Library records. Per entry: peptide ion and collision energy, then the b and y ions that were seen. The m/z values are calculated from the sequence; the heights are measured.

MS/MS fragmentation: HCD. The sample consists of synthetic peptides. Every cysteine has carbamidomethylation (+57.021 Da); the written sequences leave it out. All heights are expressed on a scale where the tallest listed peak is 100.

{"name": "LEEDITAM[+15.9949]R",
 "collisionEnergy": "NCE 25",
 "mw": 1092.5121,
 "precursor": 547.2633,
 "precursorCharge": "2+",
 "peaks": {"851.393": [100, "y7"],"243.134": [74, "b2"],"494.239": [51, "y4"],"722.350": [31, "y6"],"607.323": [17, "y5"],"487.203": [16, "b4"],"980.435": [15, "y8"],"393.191": [14, "y3"],"372.177": [10, "b3"],"600.288": [7, "b5"],"490.721": [5, "y8 2+"],"426.200": [4, "y7 2+"],"322.154": [4, "y2"],"175.119": [4, "y1"],"701.335": [2, "b6"],"304.165": [1, "y5 2+"],"919.408": [1, "b8"],"247.623": [1, "y4 2+"],"772.372": [1, "b7"]}}

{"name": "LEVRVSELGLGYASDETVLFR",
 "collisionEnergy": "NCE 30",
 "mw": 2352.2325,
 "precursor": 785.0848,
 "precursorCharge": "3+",
 "peaks": {"966.489": [100, "y8"],"983.552": [74, "b9"],"1153.658": [69, "b11"],"1037.526": [63, "y9"],"879.457": [49, "y7"],"243.134": [37, "b2"],"1096.636": [34, "b10"],"764.430": [33, "y6"],"813.446": [32, "b7"],"1257.611": [32, "y11"],"878.941": [29, "y16 2+"],"175.119": [28, "y1"],"435.271": [25, "y3"],"1006.526": [24, "y18 2+"],"322.187": [18, "y2"],"1200.589": [15, "y10"],"635.388": [15, "y5"],"926.531": [15, "b8"],"534.340": [14, "y4"],"1316.721": [13, "b12"],"685.851": [13, "y12 2+"],"492.280": [10, "b9 2+"]}}

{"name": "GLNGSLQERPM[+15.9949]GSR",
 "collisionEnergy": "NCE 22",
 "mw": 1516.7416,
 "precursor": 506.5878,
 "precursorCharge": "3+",
 "peaks": {"674.325": [100, "y12 2+"],"617.304": [43, "y11 2+"],"545.277": [14, "y9 2+"],"588.793": [13, "y10 2+"],"171.113": [13, "b2"],"488.735": [13, "y8 2+"],"424.706": [5, "y7 2+"],"285.156": [4, "b3"],"360.185": [2, "y6 2+"],"342.177": [2, "b4"],"563.261": [2, "y5"]}}

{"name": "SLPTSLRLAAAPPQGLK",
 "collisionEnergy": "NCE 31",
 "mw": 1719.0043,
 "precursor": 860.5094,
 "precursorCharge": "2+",
 "peaks": {"1081.636": [100, "b11"],"639.382": [88, "y6"],"760.451": [68, "y15 2+"],"542.330": [20, "y5"],"317.218": [20, "y3"],"147.113": [20, "y1"],"1010.599": [19, "b10"],"1519.896": [14, "y15"],"710.420": [14, "y7"],"1403.801": [11, "b14"],"1460.822": [9, "b15"],"260.197": [8, "y2"],"1573.906": [7, "b16"],"939.562": [7, "b9"],"852.494": [7, "y9"],"201.123": [7, "b2"],"1178.689": [6, "b12"],"781.457": [6, "y8"],"755.441": [5, "b7"],"965.578": [4, "y10"],"1422.843": [4, "y14"],"589.848": [4, "b12 2+"],"730.915": [4, "b15 2+"],"816.993": [3, "y16 2+"],"787.457": [3, "b16 2+"],"1121.679": [3, "y11"],"868.525": [3, "b8"],"1321.795": [2, "y13"],"445.277": [2, "y4"],"399.224": [2, "b4"],"638.375": [2, "b13 2+"],"661.401": [2, "y13 2+"],"470.285": [1, "b9 2+"],"505.803": [1, "b10 2+"],"298.176": [1, "b3"]}}

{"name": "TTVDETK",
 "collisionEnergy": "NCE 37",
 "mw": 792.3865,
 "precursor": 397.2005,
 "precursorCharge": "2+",
 "peaks": {"147.113": [100, "y1"],"248.160": [90, "y2"],"492.230": [37, "y4"],"591.298": [26, "y5"],"203.103": [14, "b2"],"377.203": [12, "y3"],"692.346": [4, "y6"]}}

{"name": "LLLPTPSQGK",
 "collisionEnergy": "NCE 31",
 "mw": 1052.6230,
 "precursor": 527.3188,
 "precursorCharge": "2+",
 "peaks": {"714.378": [100, "y7"],"227.175": [88, "b2"],"516.278": [55, "y5"],"357.693": [29, "y7 2+"],"827.462": [23, "y8"],"414.235": [14, "y8 2+"],"617.325": [11, "y6"],"340.259": [6, "b3"],"940.546": [2, "y9"],"332.193": [2, "y3"],"419.225": [2, "y4"],"309.166": [1, "y6 2+"],"258.642": [1, "y5 2+"],"204.134": [1, "y2"],"147.113": [1, "y1"]}}

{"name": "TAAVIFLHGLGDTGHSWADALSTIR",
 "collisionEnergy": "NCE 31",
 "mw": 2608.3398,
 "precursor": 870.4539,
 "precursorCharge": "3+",
 "peaks": {"947.464": [100, "y18 2+"],"244.129": [67, "b3"],"1077.540": [66, "y20 2+"],"878.934": [61, "y17 2+"],"343.198": [54, "b4"],"1119.579": [49, "y10"],"1134.082": [47, "y21 2+"],"1004.006": [39, "y19 2+"],"1032.547": [35, "y9"],"846.468": [33, "y8"],"775.431": [33, "y7"],"707.857": [28, "y13 2+"],"660.404": [27, "y6"],"173.092": [25, "b2"],"789.407": [24, "b16 2+"],"603.350": [20, "b6"],"175.119": [20, "y1"],"456.282": [20, "b5"],"853.493": [17, "b8"],"628.823": [16, "y11 2+"],"1183.616": [16, "y22 2+"],"1195.647": [15, "b12"],"745.891": [15, "b15 2+"],"793.882": [14, "y15 2+"],"1353.716": [11, "b14"],"850.424": [11, "y16 2+"],"1219.135": [11, "y23 2+"],"476.283": [10, "y4"],"1414.707": [9, "y13"],"716.434": [8, "b7"],"975.479": [7, "b19 2+"],"1010.997": [6, "b20 2+"],"1756.861": [5, "y17"],"910.515": [5, "b9"],"657.333": [5, "y12 2+"],"589.367": [4, "y5"]}}

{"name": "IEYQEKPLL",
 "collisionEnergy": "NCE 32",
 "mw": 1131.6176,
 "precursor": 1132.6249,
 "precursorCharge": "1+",
 "peaks": {"243.134": [100, "b2"],"663.298": [61, "b5"],"470.334": [48, "y4"],"534.256": [43, "b4"],"406.197": [39, "b3"],"342.239": [30, "y3"],"888.446": [19, "b7"],"791.393": [18, "b6"],"1001.530": [14, "b8"],"890.498": [13, "y7"],"599.376": [10, "y5"],"727.435": [4, "y6"],"1019.541": [4, "y8"],"245.186": [3, "y2"]}}

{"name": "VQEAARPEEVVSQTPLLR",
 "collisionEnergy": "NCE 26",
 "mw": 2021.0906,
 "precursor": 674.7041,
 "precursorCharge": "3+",
 "peaks": {"897.989": [100, "y16 2+"],"814.478": [36, "y7"],"228.134": [30, "b2"],"555.283": [22, "b10 2+"],"498.340": [21, "y4"],"833.468": [21, "y15 2+"],"599.388": [16, "y5"],"505.749": [16, "b9 2+"],"1109.559": [14, "b10"],"727.446": [12, "y6"],"913.547": [10, "y8"],"797.949": [9, "y14 2+"],"1010.490": [8, "b9"],"1208.627": [7, "b11"],"357.177": [6, "b3"],"604.817": [6, "b11 2+"],"962.018": [6, "y17 2+"],"648.333": [4, "b12 2+"],"655.352": [3, "b6"],"762.886": [3, "b14 2+"],"175.119": [3, "y1"],"762.431": [3, "y13 2+"],"457.277": [2, "y8 2+"],"249.674": [2, "y4 2+"],"300.197": [2, "y5 2+"],"428.214": [2, "b4"],"1295.659": [1, "b12"],"712.362": [1, "b13 2+"],"881.448": [1, "b8"],"407.743": [1, "y7 2+"],"1367.753": [1, "y12"],"684.380": [1, "y12 2+"],"1141.658": [1, "y10"],"288.203": [1, "y2"],"364.227": [1, "y6 2+"],"441.227": [1, "b8 2+"],"752.405": [1, "b7"]}}

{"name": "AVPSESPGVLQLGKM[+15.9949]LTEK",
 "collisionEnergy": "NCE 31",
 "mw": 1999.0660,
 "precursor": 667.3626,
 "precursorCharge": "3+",
 "peaks": {"866.961": [100, "y16 2+"],"715.408": [98, "y13 2+"],"915.487": [68, "y17 2+"],"758.924": [54, "y14 2+"],"823.445": [54, "y15 2+"],"822.439": [33, "y7"],"171.113": [26, "b2"],"935.523": [22, "y8"],"1176.666": [16, "y10"],"666.881": [15, "y12 2+"],"147.113": [13, "y1"],"1063.582": [12, "y9"],"588.836": [12, "y10 2+"],"1429.808": [10, "y13"],"377.203": [9, "y3"],"637.323": [8, "y5"],"276.155": [8, "y2"],"468.265": [7, "y8 2+"],"490.287": [4, "y4"],"765.417": [4, "y6"],"532.294": [3, "y9 2+"],"1332.755": [3, "y12"],"411.723": [3, "y7 2+"],"638.371": [3, "y11 2+"],"268.166": [3, "b3"],"1065.557": [2, "b11"],"862.966": [2, "b17 2+"],"1516.840": [2, "y14"],"937.499": [1, "b10"],"1275.734": [1, "y11"],"383.212": [1, "y6 2+"]}}

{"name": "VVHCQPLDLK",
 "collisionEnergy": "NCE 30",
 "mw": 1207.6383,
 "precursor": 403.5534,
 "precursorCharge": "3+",
 "peaks": {"260.197": [100, "y2"],"147.113": [56, "y1"],"585.361": [55, "y5"],"375.224": [34, "y3"],"624.292": [33, "b5"],"336.203": [27, "b3"],"505.758": [23, "y8 2+"],"488.308": [22, "y4"],"873.450": [17, "y7"],"496.234": [12, "b4"],"555.292": [10, "y9 2+"],"293.184": [10, "y5 2+"],"312.650": [5, "b5 2+"],"199.144": [5, "b2"],"361.176": [4, "b6 2+"],"713.419": [1, "y6"],"357.213": [1, "y6 2+"],"248.620": [1, "b4 2+"]}}

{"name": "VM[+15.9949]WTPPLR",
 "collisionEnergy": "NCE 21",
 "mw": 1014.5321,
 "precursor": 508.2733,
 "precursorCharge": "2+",
 "peaks": {"769.436": [100, "y6"],"247.111": [58, "b2"],"482.309": [57, "y4"],"583.356": [27, "y5"],"458.739": [23, "y7 2+"],"534.238": [19, "b4"],"433.190": [11, "b3"],"385.256": [4, "y3"],"175.119": [3, "y1"],"916.471": [2, "y7"],"241.658": [1, "y4 2+"],"841.428": [1, "b7"],"631.291": [1, "b5"],"288.203": [1, "y2"],"292.182": [1, "y5 2+"]}}